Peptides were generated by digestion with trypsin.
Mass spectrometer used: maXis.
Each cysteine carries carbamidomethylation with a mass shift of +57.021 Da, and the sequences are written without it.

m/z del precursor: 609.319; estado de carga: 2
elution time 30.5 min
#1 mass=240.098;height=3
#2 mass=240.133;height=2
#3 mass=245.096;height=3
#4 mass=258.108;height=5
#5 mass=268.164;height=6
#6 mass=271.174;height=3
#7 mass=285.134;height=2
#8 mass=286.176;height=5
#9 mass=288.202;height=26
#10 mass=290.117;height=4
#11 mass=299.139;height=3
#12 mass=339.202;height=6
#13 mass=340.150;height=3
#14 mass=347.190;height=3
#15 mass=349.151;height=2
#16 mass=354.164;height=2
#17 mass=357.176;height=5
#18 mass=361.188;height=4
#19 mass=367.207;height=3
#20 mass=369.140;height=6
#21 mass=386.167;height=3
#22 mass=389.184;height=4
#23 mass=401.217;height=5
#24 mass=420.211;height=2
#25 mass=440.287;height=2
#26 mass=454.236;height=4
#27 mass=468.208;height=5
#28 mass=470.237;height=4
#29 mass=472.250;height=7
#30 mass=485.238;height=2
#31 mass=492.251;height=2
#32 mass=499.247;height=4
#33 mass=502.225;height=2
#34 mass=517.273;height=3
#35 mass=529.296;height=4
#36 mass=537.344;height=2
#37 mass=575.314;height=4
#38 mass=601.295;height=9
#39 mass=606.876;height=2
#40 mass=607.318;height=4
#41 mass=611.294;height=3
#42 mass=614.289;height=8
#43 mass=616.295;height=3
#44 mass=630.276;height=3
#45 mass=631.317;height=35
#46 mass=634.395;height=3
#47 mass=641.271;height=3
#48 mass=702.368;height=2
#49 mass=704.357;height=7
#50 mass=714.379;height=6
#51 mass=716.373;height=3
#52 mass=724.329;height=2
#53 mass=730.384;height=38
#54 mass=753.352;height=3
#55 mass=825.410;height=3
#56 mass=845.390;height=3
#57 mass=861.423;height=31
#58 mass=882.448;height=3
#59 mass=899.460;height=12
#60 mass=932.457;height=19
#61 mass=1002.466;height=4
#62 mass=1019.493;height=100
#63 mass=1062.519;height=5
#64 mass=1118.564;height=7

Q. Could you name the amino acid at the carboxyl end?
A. Residue: arginine (R).

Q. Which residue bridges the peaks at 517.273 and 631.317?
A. The difference is 114.044, which corresponds to asparagine (N), residue mass 114.043.

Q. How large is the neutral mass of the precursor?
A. The calculation (m/z − 1.00728) × 2 returns 1216.623 Da.

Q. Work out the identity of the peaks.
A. 288.202 is y2+; 517.273 is y4+; 631.317 is y5+; 730.384 is y6+; 861.423 is y7+; 932.457 is y8+; 1019.493 is y9+; 1118.564 is y10+; 286.176 is b3+; 271.174 is y2-NH3+; 614.289 is y5-NH3+; 1002.466 is y9-NH3+; 268.164 is b3-H2O+; 339.202 is b4-H2O+; 290.117 is internal SAM; 389.184 is internal VSAM

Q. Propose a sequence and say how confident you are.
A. VVSAMVNNDLR - 0.99

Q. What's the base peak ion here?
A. The annotation at m/z 1019.493 is y9+, which stands for the last 9 residues (SAMVNNDLR), charge 1+.

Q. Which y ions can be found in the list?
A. y2, y4, y5, y6, y7, y8, y9 and y10.